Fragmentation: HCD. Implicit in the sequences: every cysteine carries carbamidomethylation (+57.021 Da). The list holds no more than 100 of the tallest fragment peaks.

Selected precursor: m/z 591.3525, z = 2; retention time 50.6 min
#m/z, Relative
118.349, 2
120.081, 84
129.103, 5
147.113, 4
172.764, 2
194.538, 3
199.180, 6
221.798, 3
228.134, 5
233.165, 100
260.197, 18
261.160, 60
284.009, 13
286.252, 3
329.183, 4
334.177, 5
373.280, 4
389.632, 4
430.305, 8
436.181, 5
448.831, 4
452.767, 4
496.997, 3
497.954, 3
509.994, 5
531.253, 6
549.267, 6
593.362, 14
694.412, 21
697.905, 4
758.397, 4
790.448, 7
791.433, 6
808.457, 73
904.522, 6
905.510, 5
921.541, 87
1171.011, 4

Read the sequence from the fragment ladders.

For the precursor at m/z 591.3525 in charge state 2+, the neutral mass is 1180.690 Da.

y series read C-terminus first; origin at water plus a proton (19.018):
y1 147.113: +128.095 = K
y2 260.197: +113.084 = L/I
y3 373.280: +113.083 = L/I
y4 430.305: +57.025 = G
y5 593.362: +163.057 = Y
y6 694.412: +101.050 = T
y7 808.457: +114.045 = N
y8 921.541: +113.084 = L/I
From the end of the y ladder to the whole peptide (MH+): 260.16 = perhaps F + L/I (order unknown)

What the steps support is <260.16>LNTYGLLK; they leave the rest open. Each L may be isoleucine.

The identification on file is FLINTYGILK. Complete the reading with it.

The gap of 260.16 is FL, calculated 260.152.
The whole peptide comes to 1180.686 Da, against 1180.690 measured.

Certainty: firm, 99%
Ion assignments: y1 +K (147.113), y2 +L (260.197), y3 +I (373.280), y4 +G (430.305), y5 +Y (593.362), y6 +T (694.412), y7 +N (808.457), y8 +I (921.541), b2 +FL (261.160), y1-H2O (129.103), y7-H2O (790.448), y7-NH3 (791.433), y8-NH3 (904.522), a2 (233.165), internal-IN (228.134), internal-INT (329.183), internal-YGI (334.177), internal-NTYG (436.181), F immonium (120.081)